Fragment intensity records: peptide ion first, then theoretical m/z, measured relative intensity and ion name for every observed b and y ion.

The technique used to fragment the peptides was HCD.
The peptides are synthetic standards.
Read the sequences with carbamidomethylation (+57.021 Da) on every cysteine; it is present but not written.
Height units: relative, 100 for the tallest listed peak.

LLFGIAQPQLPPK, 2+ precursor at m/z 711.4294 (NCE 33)
147.11 = 6.75 "y1"
227.18 = 27.12 "b2"
244.17 = 15.62 "y2"
340.21 = 1.69 "y6²⁺"
341.22 = 100.00 "y3"
374.24 = 1.88 "b3"
431.27 = 12.65 "b4"
454.30 = 8.73 "y4"
544.35 = 1.61 "b5"
679.41 = 53.37 "y6"
743.45 = 2.43 "b7"
807.47 = 9.21 "y7"
878.51 = 37.04 "y8"
991.59 = 6.18 "y9"
1048.61 = 26.56 "y10"
1195.68 = 18.30 "y11"

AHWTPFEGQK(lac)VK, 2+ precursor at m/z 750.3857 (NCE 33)
147.11 = 11.57 "y1"
209.10 = 100.00 "b2"
246.18 = 2.48 "y2"
395.18 = 40.75 "b3"
446.30 = 10.41 "y3"
496.23 = 9.90 "b4"
502.77 = 2.62 "y8²⁺"
574.36 = 2.04 "y4"
631.38 = 14.48 "y5"
714.87 = 1.87 "y11²⁺"
760.42 = 4.55 "y6"
869.39 = 1.44 "b7"
907.49 = 4.84 "y7"
1004.54 = 57.18 "y8"
1054.47 = 1.94 "b9"
1105.59 = 21.45 "y9"
1254.59 = 1.36 "b10"
1291.67 = 23.88 "y10"

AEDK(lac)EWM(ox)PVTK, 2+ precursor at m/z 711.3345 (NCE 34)
147.11 = 17.15 "y1"
201.09 = 22.06 "b2"
248.16 = 28.93 "y2"
316.11 = 7.16 "b3"
323.14 = 2.73 "b5²⁺"
347.23 = 5.32 "y3"
444.28 = 100.00 "y4"
516.23 = 6.75 "b4"
591.32 = 25.17 "y5"
611.29 = 2.44 "y9²⁺"
645.27 = 4.06 "b5"
777.40 = 34.91 "y6"
831.35 = 1.99 "b6"
906.44 = 37.26 "y7"
978.39 = 2.60 "b7"
1106.56 = 5.20 "y8"
1221.58 = 11.78 "y9"